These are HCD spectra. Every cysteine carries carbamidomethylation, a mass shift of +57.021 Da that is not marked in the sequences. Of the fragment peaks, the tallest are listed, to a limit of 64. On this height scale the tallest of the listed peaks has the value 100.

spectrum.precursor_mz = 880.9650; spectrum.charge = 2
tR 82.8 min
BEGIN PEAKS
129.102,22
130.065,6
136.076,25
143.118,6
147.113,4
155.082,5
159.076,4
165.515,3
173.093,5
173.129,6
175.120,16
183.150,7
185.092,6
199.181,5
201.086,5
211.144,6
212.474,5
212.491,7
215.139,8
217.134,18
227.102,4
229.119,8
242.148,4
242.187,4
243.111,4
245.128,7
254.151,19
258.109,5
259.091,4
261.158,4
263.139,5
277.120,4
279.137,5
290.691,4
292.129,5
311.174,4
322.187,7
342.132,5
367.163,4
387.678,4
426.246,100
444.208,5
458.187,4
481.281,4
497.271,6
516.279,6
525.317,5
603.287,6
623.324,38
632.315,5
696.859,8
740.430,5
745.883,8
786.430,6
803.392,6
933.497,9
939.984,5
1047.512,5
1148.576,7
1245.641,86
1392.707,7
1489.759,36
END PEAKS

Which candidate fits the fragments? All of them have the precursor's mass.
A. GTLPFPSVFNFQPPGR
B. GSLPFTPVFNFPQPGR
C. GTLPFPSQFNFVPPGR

C

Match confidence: very likely
Peak assignments:
ion	m/z
y1	175.120
y4	426.246
y5	525.317
y7	786.430
y8	933.497
y10	1148.576
y11	1245.641
y11(2+)	623.324
y12	1392.707
y12(2+)	696.859
y13	1489.759
b2	159.076
b5	516.279
b3-H2O	254.151
int(PG)	155.082
int(LP-CO)	183.150
int(PS)	185.092
int(LP)	211.144
int(TL)	215.139
int(PF-CO)	217.134
int(PF)	245.128